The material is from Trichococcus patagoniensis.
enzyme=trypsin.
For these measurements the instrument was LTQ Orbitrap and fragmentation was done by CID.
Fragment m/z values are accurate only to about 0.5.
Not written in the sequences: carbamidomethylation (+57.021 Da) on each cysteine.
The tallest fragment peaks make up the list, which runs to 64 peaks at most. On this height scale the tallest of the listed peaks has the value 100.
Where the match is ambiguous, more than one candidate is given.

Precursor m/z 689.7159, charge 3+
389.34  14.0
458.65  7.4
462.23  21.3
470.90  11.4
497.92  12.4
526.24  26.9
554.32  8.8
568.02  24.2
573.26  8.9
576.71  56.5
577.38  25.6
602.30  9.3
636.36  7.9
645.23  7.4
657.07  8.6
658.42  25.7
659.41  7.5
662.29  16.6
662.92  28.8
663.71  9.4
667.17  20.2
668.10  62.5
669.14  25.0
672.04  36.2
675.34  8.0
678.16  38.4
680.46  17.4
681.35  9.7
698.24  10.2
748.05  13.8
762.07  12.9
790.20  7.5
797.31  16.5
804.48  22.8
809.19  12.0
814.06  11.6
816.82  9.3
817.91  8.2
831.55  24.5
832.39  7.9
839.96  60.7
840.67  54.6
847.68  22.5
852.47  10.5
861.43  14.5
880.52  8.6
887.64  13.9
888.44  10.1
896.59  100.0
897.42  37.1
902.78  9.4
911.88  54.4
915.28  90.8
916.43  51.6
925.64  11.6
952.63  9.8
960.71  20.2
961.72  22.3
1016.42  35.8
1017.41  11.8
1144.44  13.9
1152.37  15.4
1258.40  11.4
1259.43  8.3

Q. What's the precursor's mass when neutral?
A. Evaluating 3 × (m/z − 1.00728) gives 2066.126 Da.

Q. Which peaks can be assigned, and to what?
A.
m/z 458.65: y9++
m/z 462.23: b8++
m/z 526.24: b9++
m/z 573.26: b5
m/z 576.71: b10++
m/z 672.04: b6
m/z 698.24: y13++
m/z 748.05: y14++
m/z 804.48: y15++
m/z 809.19: b7
m/z 839.96: y16++
m/z 840.67: b15++
m/z 896.59: y17++
m/z 915.28: y9
m/z 916.43: y9 iso1
m/z 925.64: b17++
m/z 960.71: y18++ or b18++
m/z 1016.42: y10
m/z 1017.41: y10 iso1
m/z 1144.44: y11
m/z 1152.37: b10
m/z 1258.40: y12
m/z 1259.43: y12 iso1

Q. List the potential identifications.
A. M(ox)KIALVHNQTPETLSVAAK
Posterior probability: 0.99
Other possibilities: n/a

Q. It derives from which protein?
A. NAD kinase (nadK, A0A2T5IR05), residues 1 to 19.

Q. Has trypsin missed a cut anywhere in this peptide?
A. 1 skipped, after K2.

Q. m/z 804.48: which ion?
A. It is y15++ at m/z 804.48: the last 15 residues (LVHNQTPETLSVAAK), charge 2+.

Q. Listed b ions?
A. b5, b6, b7, b8, b9, b10, b15 and b17.